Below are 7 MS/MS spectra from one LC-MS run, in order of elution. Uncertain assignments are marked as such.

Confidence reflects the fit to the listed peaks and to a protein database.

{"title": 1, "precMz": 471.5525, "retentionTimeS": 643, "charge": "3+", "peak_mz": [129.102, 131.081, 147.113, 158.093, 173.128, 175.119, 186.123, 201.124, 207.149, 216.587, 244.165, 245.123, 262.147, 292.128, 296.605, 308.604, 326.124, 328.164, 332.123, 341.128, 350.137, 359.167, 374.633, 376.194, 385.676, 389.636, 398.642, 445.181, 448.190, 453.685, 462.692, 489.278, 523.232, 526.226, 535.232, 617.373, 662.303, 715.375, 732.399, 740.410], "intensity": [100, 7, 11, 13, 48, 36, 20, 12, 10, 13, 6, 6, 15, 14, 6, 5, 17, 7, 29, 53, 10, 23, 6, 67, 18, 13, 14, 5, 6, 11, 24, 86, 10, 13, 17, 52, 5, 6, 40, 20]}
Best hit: ASGKPSDDKLNSR + a calcium ion in place of two protons (+37.947 Da) (site open) - strong, 90%
Peak assignments:
y4	489.278
y3	376.194
b7²⁺	341.128
y5	617.373
y6	732.399
y1	175.119
b7-H2O²⁺	332.123
b9²⁺	462.692
y3-NH3	359.167
internal GK	186.123
y9²⁺	535.232
y2	262.147
b8²⁺	398.642
y1-NH3	158.093
b8-H2O²⁺	389.636
y9-H2O²⁺	526.226
b9-H2O²⁺	453.685
a2	131.081
y6-NH3	715.375
y2-NH3	245.123
y12-H2O²⁺	662.303

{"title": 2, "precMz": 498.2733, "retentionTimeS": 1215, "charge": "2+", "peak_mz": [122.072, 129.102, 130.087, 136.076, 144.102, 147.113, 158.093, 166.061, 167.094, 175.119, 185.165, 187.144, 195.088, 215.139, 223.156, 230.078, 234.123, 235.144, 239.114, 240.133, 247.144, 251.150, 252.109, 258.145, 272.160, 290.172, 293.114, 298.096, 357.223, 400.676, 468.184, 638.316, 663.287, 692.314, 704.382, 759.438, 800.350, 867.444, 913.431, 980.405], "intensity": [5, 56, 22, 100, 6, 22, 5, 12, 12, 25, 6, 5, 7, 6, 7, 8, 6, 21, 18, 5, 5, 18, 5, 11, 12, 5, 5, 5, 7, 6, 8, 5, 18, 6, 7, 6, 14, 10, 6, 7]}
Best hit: KYEATLE[Methyl]K - strong, 85%
Matched intensity: 45% | Residues whose order the peaks leave open: E3-L6
Peak assignments:
imm. Y	136.076
y1-H2O	129.102
y1	147.113
y1-NH3	130.087
y2-H2O	272.160
y7	867.444
y6	704.382
y2	290.172

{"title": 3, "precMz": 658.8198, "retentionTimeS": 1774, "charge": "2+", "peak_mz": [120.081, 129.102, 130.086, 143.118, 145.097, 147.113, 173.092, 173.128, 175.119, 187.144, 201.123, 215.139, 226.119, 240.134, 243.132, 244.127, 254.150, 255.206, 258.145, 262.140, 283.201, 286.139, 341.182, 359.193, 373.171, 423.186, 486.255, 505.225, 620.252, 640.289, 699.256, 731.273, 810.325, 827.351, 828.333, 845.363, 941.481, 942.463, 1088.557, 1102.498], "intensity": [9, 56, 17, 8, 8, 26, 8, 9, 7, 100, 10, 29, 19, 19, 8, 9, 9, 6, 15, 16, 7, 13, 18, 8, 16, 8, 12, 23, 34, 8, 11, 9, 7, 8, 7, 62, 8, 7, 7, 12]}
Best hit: TLSGLPQN[Deamidated]NEDK - strong, 95%
Matched intensity: 79% | Residues whose order the peaks leave open: T1-L2, S3-G4, P6-Q7, N9-E10
Peak assignments:
a2	187.144
y7	845.363
y1-H2O	129.102
y5	620.252
b2	215.139
y1	147.113
y4	505.225
internal LSG-H2O	240.134
internal PQ	226.119
b4-H2O	341.182
y1-NH3	130.086
y3-H2O	373.171
y2	262.140
internal LSG	258.145
y10	1102.498
internal PQN[Deamidated]NED	699.256
internal LS	201.123
internal LS-CO	173.128
y2-H2O	244.127
b4	359.193
y7²⁺	423.186
y7-H2O	827.351
y7-NH3	828.333

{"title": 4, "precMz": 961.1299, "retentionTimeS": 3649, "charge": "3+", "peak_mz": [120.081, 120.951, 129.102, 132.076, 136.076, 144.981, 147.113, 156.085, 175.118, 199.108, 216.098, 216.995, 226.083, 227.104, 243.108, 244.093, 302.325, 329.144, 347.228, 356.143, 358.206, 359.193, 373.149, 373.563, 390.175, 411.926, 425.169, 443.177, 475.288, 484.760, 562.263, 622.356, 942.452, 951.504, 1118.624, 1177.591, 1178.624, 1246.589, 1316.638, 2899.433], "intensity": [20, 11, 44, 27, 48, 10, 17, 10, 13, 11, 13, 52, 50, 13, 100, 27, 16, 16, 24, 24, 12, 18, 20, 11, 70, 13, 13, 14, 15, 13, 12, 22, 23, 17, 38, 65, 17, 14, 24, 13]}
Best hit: NQFLYGHKEEQEEAPEESIFVQTK picked at isotope +1 - strong, 90%
Matched intensity: 60% | Residues whose order the peaks leave open: N1-Q2, L4-E10, Q11-A14, P15-E16, E17-I19, V21-T23
Peak assignments:
b2	243.108
b3	390.175
y10	1177.591
b2-NH3	226.083
imm. Y	136.076
y1-H2O	129.102
internal PEE	356.143
y5	622.356
b3-NH3	373.149
imm. F	120.081
y3-NH3	359.193
y8	951.504
y1	147.113
y4	475.288
b10	1246.589
internal PEES	443.177
internal PE	227.104
y3-H2O	358.206
internal PE-CO	199.108

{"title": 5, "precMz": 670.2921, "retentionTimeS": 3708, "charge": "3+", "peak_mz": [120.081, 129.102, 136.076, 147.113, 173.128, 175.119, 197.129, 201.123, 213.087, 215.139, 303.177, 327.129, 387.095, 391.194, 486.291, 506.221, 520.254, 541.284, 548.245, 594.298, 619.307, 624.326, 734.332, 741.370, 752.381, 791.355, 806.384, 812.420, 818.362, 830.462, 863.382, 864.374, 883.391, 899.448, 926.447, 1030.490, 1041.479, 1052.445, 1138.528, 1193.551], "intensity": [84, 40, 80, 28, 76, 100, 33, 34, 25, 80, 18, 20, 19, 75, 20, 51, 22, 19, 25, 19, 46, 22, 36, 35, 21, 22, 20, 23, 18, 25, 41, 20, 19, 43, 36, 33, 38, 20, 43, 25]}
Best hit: LSQDC[Carbamidomethyl]FYM[Oxidation]FQMTHQR picked at isotope +1 - very weak, 25%; else LSQDC[Carbamidomethyl]FYMFQM[Oxidation]THQR picked at isotope +1 - very weak, 15%
Same sequence; the site is what is uncertain.
Peak assignments (top candidate):
y1	175.119
imm. F	120.081
imm. Y	136.076
a2	173.128
b2	201.123
y8-CH4SO	1030.490
y9-CH4SO	1193.551
y4	541.284
y2	303.177

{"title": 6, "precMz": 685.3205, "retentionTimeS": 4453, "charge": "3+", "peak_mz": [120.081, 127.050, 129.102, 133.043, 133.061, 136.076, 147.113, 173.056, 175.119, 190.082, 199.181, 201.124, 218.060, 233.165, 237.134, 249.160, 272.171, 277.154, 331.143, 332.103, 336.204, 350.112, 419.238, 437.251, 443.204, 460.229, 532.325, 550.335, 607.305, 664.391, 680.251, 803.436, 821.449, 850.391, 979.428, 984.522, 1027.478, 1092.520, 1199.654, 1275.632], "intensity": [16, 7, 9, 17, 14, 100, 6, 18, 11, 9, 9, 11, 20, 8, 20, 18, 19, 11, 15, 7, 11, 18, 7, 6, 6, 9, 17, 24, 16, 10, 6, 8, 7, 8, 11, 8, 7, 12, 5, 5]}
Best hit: VHVTLPSSYYGAVC[Carbamidomethyl]GLC[Carbamidomethyl]GN - very strong, 99%
Matched intensity: 65% | Peptide ends: one end was not made by the enzyme | Residues whose order the peaks leave open: V1-H2, P6-S8, Y10-A12, C14-L16
Peak assignments:
imm. Y	136.076
b5	550.335
internal C[Carbamidomethyl]G	218.060
b2	237.134
y2-NH3	173.056
y3	350.112
b5-H2O	532.325
imm. C(cam)	133.043
internal AVC[Carbamidomethyl]	331.143
y1	133.061
b3	336.204
internal VT	201.124
y2	190.082
b9	984.522
b8-H2O	803.436
y3-H2O	332.103
b4-H2O	419.238
b8	821.449
precursor²⁺	1027.478
b4	437.251
y6	680.251
b12	1275.632

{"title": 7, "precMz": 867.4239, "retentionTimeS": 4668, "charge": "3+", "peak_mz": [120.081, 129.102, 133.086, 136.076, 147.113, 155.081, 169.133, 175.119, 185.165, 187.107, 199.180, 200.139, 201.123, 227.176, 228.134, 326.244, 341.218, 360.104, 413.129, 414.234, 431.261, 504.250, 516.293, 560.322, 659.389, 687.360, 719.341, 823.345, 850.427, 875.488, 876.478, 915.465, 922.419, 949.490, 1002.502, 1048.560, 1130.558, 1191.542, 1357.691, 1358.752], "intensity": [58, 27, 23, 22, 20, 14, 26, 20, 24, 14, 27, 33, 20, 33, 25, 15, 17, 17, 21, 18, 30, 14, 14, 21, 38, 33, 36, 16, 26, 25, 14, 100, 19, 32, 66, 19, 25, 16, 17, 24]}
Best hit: KDDVSYDVSISFLQSPVSQNTGGR picked at isotope +1 - strong, 90%
Matched intensity: 37% | Residues whose order the peaks leave open: K1-D7, S9-L13, P16-V17, S18-Q19, N20-G23
Peak assignments:
y9	915.465
y10	1002.502
imm. F	120.081
y7	719.341
y11	1130.558
imm. Y	136.076
y1	175.119
b8	922.419
b11-H2O	1191.542
b7	823.345
y5	504.250

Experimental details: Taxon: Mus musculus. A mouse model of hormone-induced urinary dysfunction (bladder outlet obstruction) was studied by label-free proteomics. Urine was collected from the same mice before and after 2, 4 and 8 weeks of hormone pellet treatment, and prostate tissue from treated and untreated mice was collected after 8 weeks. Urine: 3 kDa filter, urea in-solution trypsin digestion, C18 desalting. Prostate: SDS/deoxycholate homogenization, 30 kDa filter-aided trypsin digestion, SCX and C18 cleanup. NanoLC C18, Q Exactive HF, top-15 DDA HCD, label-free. The sample: material: prostate; treatment: untreated; time: 8 weeks. Proteolysis: trypsin. Fragmentation was carried out by HCD.